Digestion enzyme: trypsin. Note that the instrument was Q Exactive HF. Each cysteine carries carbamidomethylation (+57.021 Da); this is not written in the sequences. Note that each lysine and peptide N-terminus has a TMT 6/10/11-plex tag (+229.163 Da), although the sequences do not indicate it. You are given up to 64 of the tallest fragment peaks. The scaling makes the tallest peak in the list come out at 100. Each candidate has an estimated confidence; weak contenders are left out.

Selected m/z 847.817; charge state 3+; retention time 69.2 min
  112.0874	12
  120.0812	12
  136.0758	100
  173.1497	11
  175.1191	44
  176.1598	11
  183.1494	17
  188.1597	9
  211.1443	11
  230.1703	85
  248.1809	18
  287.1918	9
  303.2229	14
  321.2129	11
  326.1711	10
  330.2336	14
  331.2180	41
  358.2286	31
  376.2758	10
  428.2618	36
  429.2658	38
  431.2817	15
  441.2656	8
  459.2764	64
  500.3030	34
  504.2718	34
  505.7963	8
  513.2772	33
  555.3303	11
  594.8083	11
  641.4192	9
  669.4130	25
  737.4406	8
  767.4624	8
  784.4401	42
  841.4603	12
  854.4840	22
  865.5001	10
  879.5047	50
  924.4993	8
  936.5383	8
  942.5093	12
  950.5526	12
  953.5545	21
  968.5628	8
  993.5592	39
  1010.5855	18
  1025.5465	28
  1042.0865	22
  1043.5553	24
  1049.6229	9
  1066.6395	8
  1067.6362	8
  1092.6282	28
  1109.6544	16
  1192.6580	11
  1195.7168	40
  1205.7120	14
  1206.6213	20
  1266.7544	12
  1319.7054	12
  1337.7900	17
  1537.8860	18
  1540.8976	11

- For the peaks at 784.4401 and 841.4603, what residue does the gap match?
  A difference of 57.0202 is observed; it matches glycine (G), residue mass 57.0215.

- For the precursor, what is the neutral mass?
  Using (m/z − 1.00728) × 3, the mass is 2540.429 Da.

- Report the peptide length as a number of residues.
  Peptide length = 23 residues.

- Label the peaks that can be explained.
  112.0874	imm(R-NH3)
136.0758	imm(Y)
175.1191	y1
183.1494	internal PI-CO
211.1443	internal PI
230.1703	cleaved tag
303.2229	a1
326.1711	internal PID
331.2180	b1
428.2618	y4
431.2817	a2
441.2656	b2-H2O
459.2764	b2
505.7963	y11++
555.3303	y12++
641.4192	a4
669.4130	b4
737.4406	y7-NH3
784.4401	b5
841.4603	b6
865.5001	y9-NH3
879.5047	y18++
924.4993	b7-H2O
936.5383	y10-NH3
942.5093	b7
993.5592	y20++
1010.5855	y11
1025.5465	b8-H2O
1042.0865	y21++
1043.5553	b8
1092.6282	y12-NH3
1109.6544	y12
1205.7120	y13-NH3
1206.6213	b9
1319.7054	b10

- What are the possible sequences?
  TQPIDGTTYLIVGAGAGLRPVGR
P(correct): 99%
Likely also present: QAAPGLVQGLSGLVR (2+, m/z 848.01): b2 429.2658, b3 500.3030, b6 767.4624, y12 1195.7168, y13 1266.7544, y14 1337.7900